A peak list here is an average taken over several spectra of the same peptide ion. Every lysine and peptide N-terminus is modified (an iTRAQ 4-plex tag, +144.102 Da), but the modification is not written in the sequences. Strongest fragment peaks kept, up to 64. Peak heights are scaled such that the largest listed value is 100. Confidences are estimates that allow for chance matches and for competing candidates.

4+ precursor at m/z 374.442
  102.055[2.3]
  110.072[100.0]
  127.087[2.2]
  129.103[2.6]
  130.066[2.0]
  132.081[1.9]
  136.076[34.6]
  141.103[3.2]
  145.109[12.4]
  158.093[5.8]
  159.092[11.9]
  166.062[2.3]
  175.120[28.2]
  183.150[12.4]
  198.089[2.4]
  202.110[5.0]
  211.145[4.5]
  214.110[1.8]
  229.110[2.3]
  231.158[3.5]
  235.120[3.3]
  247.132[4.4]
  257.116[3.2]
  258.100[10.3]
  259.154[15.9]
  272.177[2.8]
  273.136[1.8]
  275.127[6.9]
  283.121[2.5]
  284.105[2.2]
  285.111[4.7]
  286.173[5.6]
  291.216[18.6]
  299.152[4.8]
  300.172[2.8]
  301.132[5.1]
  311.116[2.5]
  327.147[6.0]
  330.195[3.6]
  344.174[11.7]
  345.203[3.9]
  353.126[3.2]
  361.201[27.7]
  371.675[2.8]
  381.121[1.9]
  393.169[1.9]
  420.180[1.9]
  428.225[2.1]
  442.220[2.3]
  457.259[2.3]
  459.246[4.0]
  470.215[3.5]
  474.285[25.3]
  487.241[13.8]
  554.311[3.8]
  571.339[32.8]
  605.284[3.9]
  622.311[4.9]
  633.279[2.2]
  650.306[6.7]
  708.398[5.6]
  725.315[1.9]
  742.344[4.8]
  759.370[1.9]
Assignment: NNNYHHPLWR
Confidence: almost certain, 99%
Other candidates: -
PTMs: only the fixed ones; Chemical formula: C65[13C]3H95N22[15N]O16; Bond coverage: 8 of 9
Peak identities: H immonium 110.07; Y immonium 136.08; intact tag 145.11; y1-NH3 158.09; W immonium 159.09; y1 175.12; PL-CO internal 183.15; PL internal 211.15; a1 231.16; HP internal 235.12; HH-CO internal 247.13; b1 259.15; LW-CO internal 272.18; YH-CO internal 273.14; HH internal 275.13; y4++ 286.17; LW internal 300.17; YH internal 301.13; y2-NH3 344.17; a2 345.20; y2 361.20; y3-NH3 457.26; a3 459.25; b3-NH3 470.22; y3 474.29; b3 487.24; y4-NH3 554.31; y4 571.34; a4 622.31; b4-NH3 633.28; b4 650.31; y5 708.40

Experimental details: The sample comes from Plasmodium falciparum. These are HCD spectra.